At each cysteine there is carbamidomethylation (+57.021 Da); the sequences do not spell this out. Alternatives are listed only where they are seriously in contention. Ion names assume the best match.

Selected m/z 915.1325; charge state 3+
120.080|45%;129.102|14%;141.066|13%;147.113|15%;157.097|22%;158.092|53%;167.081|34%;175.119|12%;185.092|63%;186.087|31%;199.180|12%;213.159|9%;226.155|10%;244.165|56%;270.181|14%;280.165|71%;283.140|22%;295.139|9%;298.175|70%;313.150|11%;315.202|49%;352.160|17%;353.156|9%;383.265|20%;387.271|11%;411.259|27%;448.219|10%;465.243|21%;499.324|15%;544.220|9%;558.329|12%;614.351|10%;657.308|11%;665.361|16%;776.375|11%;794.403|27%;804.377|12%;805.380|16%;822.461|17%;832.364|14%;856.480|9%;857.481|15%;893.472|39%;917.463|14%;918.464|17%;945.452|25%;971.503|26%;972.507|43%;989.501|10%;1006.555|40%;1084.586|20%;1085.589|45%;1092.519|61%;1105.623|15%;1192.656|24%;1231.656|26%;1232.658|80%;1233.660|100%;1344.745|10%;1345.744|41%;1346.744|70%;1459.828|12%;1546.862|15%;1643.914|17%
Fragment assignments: 1092.519 = b10, 158.092 = y1-NH3, 120.080 = imm. F, 1006.555 = y8, 893.472 = y7, 794.403 = y6, 945.452 = b9, 1192.656 = y10, 665.361 = y5, 1105.623 = y9, 832.364 = b8, 804.377 = a8, 175.119 = y1, 313.150 = int. PTN, 776.375 = b14^2, 387.271 = y3, 448.219 = int. NFSV, 295.139 = int. PTN-H2O
Match: KGTESDVDLFPTNFSVLVEYDVLR
Estimated probability: 0.90
Runners-up: nothing close
Chemical formula: C124H191N29O41; Precursor error: +0.2 ppm; Share of listed intensity explained: 26%; Backbone bonds with an ion: 11 of 23; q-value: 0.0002
Probable co-eluting peptide: NAPSIIFIDEIDAIAPK [z=2] - 147.113 = y1, 186.087 = b2, 244.165 = y2, 283.140 = b3, 315.202 = y3, 499.324 = y5, 614.351 = y6, 856.480 = y8, 971.503 = y9, 1084.586 = y10, 1231.656 = y11, 1344.745 = y12

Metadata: Recorded for this sample: organism: Metallosphaera javensis; material: whole cells; treatment: none (host monoculture). The digesting enzyme was trypsin. Run on Orbitrap Exploris 480, fragmented with HCD.